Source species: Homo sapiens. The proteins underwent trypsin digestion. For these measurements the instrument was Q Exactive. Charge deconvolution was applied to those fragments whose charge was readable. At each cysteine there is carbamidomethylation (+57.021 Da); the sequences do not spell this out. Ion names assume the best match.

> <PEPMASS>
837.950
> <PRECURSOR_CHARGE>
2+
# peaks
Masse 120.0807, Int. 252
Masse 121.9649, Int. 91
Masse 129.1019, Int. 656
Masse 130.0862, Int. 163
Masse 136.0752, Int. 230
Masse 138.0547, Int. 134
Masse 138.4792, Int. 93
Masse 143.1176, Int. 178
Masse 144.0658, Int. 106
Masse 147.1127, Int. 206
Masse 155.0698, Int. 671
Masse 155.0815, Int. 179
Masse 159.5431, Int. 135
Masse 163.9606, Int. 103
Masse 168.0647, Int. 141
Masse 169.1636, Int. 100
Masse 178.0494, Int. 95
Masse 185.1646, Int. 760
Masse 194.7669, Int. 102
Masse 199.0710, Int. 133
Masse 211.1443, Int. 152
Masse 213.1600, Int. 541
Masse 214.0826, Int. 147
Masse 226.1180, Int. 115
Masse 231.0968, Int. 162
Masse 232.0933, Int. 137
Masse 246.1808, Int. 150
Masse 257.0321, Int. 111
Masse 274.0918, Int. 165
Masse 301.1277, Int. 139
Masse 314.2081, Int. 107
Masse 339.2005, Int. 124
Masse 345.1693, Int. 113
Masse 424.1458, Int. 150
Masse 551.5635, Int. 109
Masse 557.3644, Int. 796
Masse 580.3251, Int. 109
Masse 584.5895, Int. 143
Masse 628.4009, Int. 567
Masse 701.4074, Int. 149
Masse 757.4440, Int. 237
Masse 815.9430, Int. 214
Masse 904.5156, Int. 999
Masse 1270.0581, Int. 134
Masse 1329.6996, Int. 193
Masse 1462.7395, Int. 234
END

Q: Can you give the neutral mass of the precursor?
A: Taking the proton mass 1.00728 off the m/z and then multiplying by 2 gives 1673.885 Da.

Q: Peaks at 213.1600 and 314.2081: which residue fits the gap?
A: Observed 101.0481, residue mass 101.0477, matched to threonine (T).

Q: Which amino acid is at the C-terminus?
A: Residue: lysine (K).

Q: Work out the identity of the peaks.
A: 147.1127 -> y1 +K; 246.1808 -> y2 +V; 557.3644 -> y5 +PTI; 628.4009 -> y6 +A; 757.4440 -> y7 +E; 904.5156 -> y8 +F; 1462.7395 -> y13; 213.1600 -> b2 +LV; 314.2081 -> b3 +T; 129.1019 -> y1-H2O; 130.0862 -> y1-NH3; 185.1646 -> a2; 231.0968 -> int TE; 120.0807 -> imm. F

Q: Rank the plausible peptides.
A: LVTEDNVFEAPTIVK 0.99

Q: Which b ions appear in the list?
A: b2 and b3.

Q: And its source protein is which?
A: CD166 antigen (ALCAM, Q13740), residues 115 to 129.